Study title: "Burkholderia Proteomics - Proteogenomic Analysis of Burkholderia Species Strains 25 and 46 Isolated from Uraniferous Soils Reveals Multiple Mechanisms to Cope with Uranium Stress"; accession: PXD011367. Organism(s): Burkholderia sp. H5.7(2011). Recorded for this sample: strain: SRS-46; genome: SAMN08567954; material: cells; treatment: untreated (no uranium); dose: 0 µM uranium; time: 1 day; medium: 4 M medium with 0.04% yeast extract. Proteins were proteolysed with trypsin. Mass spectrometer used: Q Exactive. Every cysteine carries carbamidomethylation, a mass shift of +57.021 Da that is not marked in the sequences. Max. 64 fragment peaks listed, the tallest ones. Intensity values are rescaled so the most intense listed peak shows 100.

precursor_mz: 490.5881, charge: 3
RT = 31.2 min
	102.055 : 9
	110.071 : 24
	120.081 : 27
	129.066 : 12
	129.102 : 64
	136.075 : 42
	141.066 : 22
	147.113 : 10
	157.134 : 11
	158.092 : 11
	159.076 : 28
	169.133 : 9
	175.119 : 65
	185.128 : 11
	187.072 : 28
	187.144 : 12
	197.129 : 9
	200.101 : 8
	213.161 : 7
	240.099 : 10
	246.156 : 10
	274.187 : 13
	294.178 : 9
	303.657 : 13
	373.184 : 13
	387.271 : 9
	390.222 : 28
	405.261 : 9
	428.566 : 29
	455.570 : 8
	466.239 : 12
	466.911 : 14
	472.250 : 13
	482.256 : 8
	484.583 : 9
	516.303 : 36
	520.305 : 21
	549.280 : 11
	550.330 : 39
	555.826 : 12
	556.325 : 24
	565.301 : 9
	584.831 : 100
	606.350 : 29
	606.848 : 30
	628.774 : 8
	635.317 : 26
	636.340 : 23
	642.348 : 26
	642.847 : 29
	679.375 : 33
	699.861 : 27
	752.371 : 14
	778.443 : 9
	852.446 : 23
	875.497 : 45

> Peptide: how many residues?
Residue count: 12.

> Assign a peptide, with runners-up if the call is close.
1. ADDHRPVEYLVR [99%]

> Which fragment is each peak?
{"imm(E)": 102.055, "imm(H)": 110.071, "imm(Y)": 136.075, "y1-NH3+": 158.092, "a2+": 159.076, "int. PV-CO": 169.133, "y1+": 175.119, "b2+": 187.072, "int. PV": 197.129, "int. LV": 213.161, "y2+": 274.187, "y3+": 387.271, "y9+++": 390.222, "y10+++": 428.566, "y11+++": 466.911, "p-H2O+++": 484.583, "y8++": 516.303, "y4+": 550.330, "y9++": 584.831, "y10++": 642.348, "y10++ M+1": 642.847, "y5+": 679.375, "y11++": 699.861, "y6+": 778.443, "y7+": 875.497}
Probable co-eluting peptide: RTDVYAQAVYQR/3 at m/z 490.59, with b3+ 373.184, y3+ 466.239, b4+ 472.250, b5+ 635.317